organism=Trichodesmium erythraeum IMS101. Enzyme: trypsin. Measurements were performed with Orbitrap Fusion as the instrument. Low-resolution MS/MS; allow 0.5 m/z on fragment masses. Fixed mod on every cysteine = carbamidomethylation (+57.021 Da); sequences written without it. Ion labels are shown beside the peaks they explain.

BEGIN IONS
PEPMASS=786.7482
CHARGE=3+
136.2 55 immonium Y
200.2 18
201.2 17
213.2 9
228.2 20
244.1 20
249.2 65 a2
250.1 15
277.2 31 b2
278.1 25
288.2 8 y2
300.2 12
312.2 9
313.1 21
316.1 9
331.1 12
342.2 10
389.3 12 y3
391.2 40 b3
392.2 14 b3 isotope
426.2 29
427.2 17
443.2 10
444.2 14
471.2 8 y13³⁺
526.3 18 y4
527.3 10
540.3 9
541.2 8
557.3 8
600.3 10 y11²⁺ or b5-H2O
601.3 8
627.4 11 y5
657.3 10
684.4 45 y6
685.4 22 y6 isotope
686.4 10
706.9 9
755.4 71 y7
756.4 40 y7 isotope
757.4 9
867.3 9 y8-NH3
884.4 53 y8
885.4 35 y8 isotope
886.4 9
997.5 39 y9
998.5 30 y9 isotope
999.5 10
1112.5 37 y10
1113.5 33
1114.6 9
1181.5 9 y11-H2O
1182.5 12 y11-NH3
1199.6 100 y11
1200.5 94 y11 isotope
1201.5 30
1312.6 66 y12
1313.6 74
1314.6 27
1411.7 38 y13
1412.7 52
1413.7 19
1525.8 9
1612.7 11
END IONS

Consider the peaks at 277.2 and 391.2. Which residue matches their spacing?
The peaks are 114.0 apart, matching asparagine (N) with residue mass 114.0.

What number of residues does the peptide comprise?
It has 21 residues.

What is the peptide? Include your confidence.
IYNLNESIVLSDLEAGTHTLR (secure, 99%)

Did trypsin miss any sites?
None present.

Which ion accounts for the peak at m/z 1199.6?
Ion y11 is the peak at m/z 1199.6: the last 11 residues (SDLEAGTHTLR), charge 1+.